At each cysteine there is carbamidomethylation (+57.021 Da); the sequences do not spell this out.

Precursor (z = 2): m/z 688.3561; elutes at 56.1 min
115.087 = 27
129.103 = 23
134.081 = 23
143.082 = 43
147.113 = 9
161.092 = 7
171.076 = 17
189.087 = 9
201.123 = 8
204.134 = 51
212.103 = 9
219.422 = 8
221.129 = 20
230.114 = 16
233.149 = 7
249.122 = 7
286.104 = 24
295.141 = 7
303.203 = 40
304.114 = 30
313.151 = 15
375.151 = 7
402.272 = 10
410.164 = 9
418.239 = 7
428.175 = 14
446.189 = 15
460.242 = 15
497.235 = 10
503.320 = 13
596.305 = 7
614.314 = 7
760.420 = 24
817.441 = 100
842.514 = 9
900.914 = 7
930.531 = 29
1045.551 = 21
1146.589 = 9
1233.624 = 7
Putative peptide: AASTDLGAGETVVGK
Conf.: confident, 99%
Theoretical neutral mass: 1374.6991 Da | Precursor mass error: -1.0 ppm | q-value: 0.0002 | Organism: Homo sapiens | Order not fixed by the main ion series: A8-E10
Explained peaks: 817.441 [y9+]; 204.134 [y2+]; 143.082 [b2+]; 303.203 [y3+]; 304.114 [int. STD]; 930.531 [y10+]; 115.087 [a2+]; 286.104 [int. STD-H2O]; 760.420 [y8+]; 129.103 [y1-H2O+]; 1045.551 [y11+]; 171.076 [int. ST-H2O]; 230.114 [b3+]; 313.151 [b4-H2O+]; 446.189 [b5+]; 428.175 [b5-H2O+]; 503.320 [y5+]; 402.272 [y4+]; 189.087 [int. ST]; 212.103 [b3-H2O+]; 147.113 [y1+]; 201.123 [int. TV]; 1233.624 [y13+]; 375.151 [int. ASTD]; 161.092 [int. ST-CO]

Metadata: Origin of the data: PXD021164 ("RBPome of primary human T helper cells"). The sample under study is from Homo sapiens. The sample: material: induced regulatory CD4+ T cells; treatment: UV crosslinking; extract: oligo-dT RNA interactome capture eluate, RNase treated. The digestion used trypsin. MS2 spectra: HCD, acquired on Q Exactive HF.